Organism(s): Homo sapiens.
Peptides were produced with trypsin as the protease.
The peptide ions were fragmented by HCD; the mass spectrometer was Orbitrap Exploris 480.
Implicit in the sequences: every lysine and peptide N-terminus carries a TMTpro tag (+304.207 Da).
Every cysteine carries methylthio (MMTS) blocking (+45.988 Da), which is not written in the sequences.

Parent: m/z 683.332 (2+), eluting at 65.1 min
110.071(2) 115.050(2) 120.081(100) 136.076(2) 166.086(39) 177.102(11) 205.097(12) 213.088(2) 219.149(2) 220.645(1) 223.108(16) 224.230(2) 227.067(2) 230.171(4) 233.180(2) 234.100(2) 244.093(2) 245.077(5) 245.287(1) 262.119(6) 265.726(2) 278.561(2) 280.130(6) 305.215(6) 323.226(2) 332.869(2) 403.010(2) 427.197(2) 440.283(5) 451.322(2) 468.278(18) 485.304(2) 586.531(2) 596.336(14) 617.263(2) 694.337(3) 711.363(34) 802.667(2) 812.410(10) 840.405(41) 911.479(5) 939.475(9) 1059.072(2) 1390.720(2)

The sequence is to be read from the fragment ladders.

For the precursor at m/z 683.332 in charge state 2+, the neutral mass is 1364.649 Da.

y fragments, read from the C-terminus, starting with one water and one proton (19.018):
y1 166.086: +147.068 = F
y2 223.108: +57.022 = G
y3 280.130: +57.022 = G
y4 427.197: +147.067 = F
The last y ion falls 938.46 short of MH+, which corresponds to a gap of unknown composition

Stepping through the b ions from the N-terminus, beginning from a proton (1.007):
b1 468.278: +467.271 = Y with the terminal +304.21
b2 596.336: +128.058 = Q
b3 711.363: +115.027 = D
b4 840.405: +129.042 = E
b5 939.475: +99.070 = V

Matched to YQDEVFGGF, 1364.657 Da calc.

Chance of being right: 0.99
Peak labels: 120.081 [imm F]; 840.405 [b4]; 166.086 [y1]; 711.363 [b3]; 468.278 [b1]; 223.108 [y2]; 596.336 [b2]; 205.097 [y2-18]; 812.410 [a4]; 939.475 [b5]; 280.130 [y3]; 305.215 [tag ion]; 262.119 [y3-18]; 440.283 [a1]; 245.077 [internal DE]; 911.479 [a5]; 694.337 [b3-17]; 227.067 [internal DE-18]; 136.076 [imm Y]; 427.197 [y4]; 115.050 [internal GG]; 244.093 [internal QD]